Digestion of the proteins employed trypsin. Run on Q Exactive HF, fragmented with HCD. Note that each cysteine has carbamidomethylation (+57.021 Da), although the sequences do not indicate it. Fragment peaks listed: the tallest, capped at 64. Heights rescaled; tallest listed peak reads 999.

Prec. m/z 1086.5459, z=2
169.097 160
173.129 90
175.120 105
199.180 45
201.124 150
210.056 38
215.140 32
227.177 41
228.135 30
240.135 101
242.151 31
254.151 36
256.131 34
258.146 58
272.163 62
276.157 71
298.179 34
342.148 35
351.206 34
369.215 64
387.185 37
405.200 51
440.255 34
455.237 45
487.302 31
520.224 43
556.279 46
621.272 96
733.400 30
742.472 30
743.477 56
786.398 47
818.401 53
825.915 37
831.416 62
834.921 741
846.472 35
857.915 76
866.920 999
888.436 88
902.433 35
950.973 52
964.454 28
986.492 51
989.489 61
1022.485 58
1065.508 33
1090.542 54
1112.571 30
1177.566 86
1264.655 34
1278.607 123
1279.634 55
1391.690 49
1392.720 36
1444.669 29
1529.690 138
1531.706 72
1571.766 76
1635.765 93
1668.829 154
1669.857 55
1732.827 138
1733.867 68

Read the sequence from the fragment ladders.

Given a precursor m/z of 1086.5459 and a charge of 2+, the neutral mass equals 2171.077 Da.

Series: y; read from: C-terminus; start: water plus a proton (19.018):
y2 276.157: +257.139 = a gap that fits E + K, or R + T (order open)
y3 405.200: +129.043 = E
y4 520.224: +115.024 = D
y5 621.272: +101.048 = T
y7 831.416: +210.144 = a gap that fits L/I + P (order open)
y8 888.436: +57.020 = G
y9 989.489: +101.053 = T
y10 1090.542: +101.053 = T
y11 1177.566: +87.024 = S
y12 1278.607: +101.041 = T
y13 1391.690: +113.083 = L/I
y15 1635.765: +244.075 = a gap that fits D + E, or M(+15.99) + P (order open)
y16 1732.827: +97.062 = P
Taking the last y ion from MH+ leaves 439.26 = a gap of unknown composition

The b series is read from the N-terminus and starts from a proton (1.007):
b2 201.124: +200.117 = a gap that fits L/I + S, or T + V (order open)
b3 272.163: +71.039 = A
b4 369.215: +97.052 = P
b5 440.255: +71.040 = A

These singly charged ions give only part of the sequence: [200.117 Da]APAP[244.075 Da]LTSTTG[210.144 Da]TDE[257.139 Da]. I and L are not distinguished.

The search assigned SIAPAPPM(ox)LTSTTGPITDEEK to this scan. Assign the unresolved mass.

The gap of 200.117 is SI, calculated 200.116.
The gap of 244.075 is PM(ox), calculated 244.088.
The gap of 210.144 is PI, calculated 210.137.
The gap of 257.139 is EK, calculated 257.138.
Total: 2171.067 Da calculated, 2171.077 Da from the precursor.

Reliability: 0.99
Peaks accounted for:
internal-AP	169.097
a_2	173.129
b_2	201.124
internal-LT	215.140
internal-APA	240.135
b_3-H2O	254.151
internal-TGP	256.131
y_2-H2O	258.146
b_3	272.163
y_2	276.157
internal-PPM(ox)	342.148
b_4-H2O	351.206
b_4	369.215
y_3-H2O	387.185
y_3	405.200
b_5	440.255
internal-PPM(ox)L	455.237
y_4	520.224
internal-PPM(ox)LT	556.279
y_5	621.272
y_15-CH4SO++	786.398
y_15++	818.401
y_7	831.416
y_16-CH4SO++	834.921
y_16-H2O++	857.915
y_16++	866.920
y_8	888.436
y_17++	902.433
y_18++	950.973
y_19++	986.492
y_9	989.489
y_10	1090.542
y_11	1177.566
y_12	1278.607
y_13	1391.690
y_15	1635.765
y_16	1732.827